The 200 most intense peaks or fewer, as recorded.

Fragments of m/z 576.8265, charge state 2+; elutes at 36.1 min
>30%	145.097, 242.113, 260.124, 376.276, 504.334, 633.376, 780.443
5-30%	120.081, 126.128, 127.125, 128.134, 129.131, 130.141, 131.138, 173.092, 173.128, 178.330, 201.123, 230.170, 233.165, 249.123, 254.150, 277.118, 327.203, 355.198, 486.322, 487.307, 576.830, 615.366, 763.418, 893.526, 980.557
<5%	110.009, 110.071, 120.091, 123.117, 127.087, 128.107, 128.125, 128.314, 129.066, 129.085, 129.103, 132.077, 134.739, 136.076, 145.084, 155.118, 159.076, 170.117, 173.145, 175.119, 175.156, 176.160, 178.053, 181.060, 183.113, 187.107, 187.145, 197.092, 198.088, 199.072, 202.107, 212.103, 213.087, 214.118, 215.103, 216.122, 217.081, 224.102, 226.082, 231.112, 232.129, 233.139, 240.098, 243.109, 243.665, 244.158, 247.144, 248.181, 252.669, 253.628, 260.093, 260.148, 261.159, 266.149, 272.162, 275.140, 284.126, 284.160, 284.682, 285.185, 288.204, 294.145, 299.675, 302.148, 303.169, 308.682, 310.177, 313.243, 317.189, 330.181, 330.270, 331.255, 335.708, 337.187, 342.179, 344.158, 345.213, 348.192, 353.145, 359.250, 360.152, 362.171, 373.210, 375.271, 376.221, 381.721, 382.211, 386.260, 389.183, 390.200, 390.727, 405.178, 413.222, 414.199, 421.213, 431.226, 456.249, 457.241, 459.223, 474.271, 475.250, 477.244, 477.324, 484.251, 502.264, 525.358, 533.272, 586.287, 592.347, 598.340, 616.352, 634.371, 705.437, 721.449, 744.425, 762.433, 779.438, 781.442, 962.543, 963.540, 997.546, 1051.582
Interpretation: TASLFEQK[TMT6plex]
Estimated confidence: 99%
Mods: a TMT 6/10/11-plex tag on K8; Calculated mass: 1151.6389 Da; Error: -0.4 ppm; Source protein: Myoferlin (MYOF, Q9NZM1); Position in protein: 1937-1944; Stretches of unproven order: T1-A2
Fragment matches: 120.08 [Imm-F], 126.13 [reporter ion], 127.13 [reporter ion], 128.13 [reporter ion], 128.13 [reporter ion], 129.13 [reporter ion], 130.14 [reporter ion], 131.14 [reporter ion], 145.10 [a2], 159.08 [internal AS], 173.09 [b2], 173.13 [internal SL-CO], 183.11 [internal SL-H2O], 201.12 [internal SL], 230.17 [tag ion], 232.13 [a3], 233.17 [internal LF-CO], 242.11 [b3-H2O], 249.12 [internal FE-CO], 254.15 [internal ASL-H2O], 260.12 [b3], 261.16 [internal LF], 272.16 [internal ASL], 277.12 [internal FE], 330.18 [internal SLF-H2O], 345.21 [a4], 348.19 [internal SLF], 355.20 [b4-H2O], 359.25 [y1-NH3], 373.21 [b4], 376.28 [y1], 381.72 [y4-H2O++], 382.21 [y4-NH3++], 390.20 [internal LFE], 390.73 [y4++], 405.18 [internal FEQ], 486.32 [y2-H2O], 487.31 [y2-NH3], 502.26 [b5-H2O], 504.33 [y2], 576.83 [p++], 615.37 [y3-H2O], 616.35 [y3-NH3], 633.38 [y3], 762.43 [y4-H2O], 763.42 [y4-NH3], 780.44 [y4], 781.44 [y4 iso1], 893.53 [y5], 962.54 [y6-H2O], 963.54 [y6-H2O iso1], 980.56 [y6]

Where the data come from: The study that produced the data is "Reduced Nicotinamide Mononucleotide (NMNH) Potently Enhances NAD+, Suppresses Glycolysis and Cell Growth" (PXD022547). organism=Homo sapiens. Sample details: material: cultured cells. Cleaved with trypsin. Precursors were fragmented using HCD; instrument: Orbitrap Fusion Lumos.